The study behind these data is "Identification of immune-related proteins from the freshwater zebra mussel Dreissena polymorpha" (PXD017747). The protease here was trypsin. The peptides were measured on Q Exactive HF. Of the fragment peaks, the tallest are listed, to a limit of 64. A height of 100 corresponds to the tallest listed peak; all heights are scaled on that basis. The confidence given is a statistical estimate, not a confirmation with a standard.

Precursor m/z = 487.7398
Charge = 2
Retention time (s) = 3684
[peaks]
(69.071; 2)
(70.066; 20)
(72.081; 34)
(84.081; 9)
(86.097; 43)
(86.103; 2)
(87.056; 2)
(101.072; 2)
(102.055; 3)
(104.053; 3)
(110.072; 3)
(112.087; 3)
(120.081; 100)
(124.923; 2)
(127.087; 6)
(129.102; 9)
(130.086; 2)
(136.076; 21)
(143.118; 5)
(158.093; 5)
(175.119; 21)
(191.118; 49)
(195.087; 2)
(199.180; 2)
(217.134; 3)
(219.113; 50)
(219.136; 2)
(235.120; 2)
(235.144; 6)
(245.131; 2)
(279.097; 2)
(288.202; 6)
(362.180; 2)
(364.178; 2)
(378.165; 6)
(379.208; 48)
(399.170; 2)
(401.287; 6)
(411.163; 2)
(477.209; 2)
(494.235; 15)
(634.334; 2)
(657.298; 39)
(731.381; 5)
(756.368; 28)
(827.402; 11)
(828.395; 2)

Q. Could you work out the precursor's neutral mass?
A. 973.465 Da. Working: subtract the proton mass 1.00728 from the m/z, then multiply by 2.

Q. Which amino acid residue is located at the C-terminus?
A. Arginine, written R.

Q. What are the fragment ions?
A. 175.119 = y1 | 379.208 = y3 | 494.235 = y4 | 657.298 = y5 | 756.368 = y6 | 827.402 = y7 | 219.113 = b2 | 158.093 = y1-NH3 | 362.180 = y3-NH3 | 477.209 = y4-NH3 | 191.118 = a2 | 279.097 = internal YD | 378.165 = internal VYD | 72.081 = immonium V | 112.087 = immonium R-NH3 | 120.081 = immonium F | 136.076 = immonium Y

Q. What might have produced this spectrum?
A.
- FAVYDFGR | almost certain, 99%

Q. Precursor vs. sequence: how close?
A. m/z calculated: 487.7402. Resulting error: -0.7 ppm.

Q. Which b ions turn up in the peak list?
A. b2.

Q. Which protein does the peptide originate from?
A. Mitochondrial dicarboxylate carrier (DPMN_027166, A0A9D4RD79), residues 82 to 89; it is shared, with other genes numbering 1.

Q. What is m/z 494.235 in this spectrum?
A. The annotation at m/z 494.235 is y4, which stands for the last 4 residues (DFGR), charge 1+.